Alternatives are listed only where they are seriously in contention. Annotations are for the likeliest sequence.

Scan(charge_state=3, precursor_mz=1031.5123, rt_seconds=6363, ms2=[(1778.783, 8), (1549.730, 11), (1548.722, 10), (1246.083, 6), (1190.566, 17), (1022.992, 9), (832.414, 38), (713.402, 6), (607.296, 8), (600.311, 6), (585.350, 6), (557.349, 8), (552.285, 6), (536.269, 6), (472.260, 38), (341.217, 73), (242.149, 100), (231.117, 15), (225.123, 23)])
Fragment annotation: 536.269 (y6) | 607.296 (y7 +A) | 832.414 (y9 +PQ) | 1190.566 (y23(2+)) | 242.149 (b2 +LQ) | 341.217 (b3 +V) | 472.260 (b4 +M) | 585.350 (b5 +I) | 713.402 (b6 +Q) | 1246.083 (y24-17(2+)) | 225.123 (b2-17) | 557.349 (a5) | 231.117 (int(VM))
Possible identities:
* LQVMIQPSEDIVRPENGPEQPQAGSSASK [90%]
Modifications: none
Source protein: Sodium- and chloride-dependent GABA transporter 1 (Slc6a1, P31648)
Residues: 567-595
Measured neutral mass: 3091.515 Da

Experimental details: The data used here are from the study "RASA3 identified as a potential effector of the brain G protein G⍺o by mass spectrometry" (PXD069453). Organism: Mus musculus. Experimental condition: material: whole brain lysate immunoprecipitate; treatment: anti-Gαo IP, GDP; dose: 100 µM nucleotide; extract: gel plug in-gel tryptic digest. Protease for the digest: trypsin. Instrument of acquisition: Q Exactive Plus.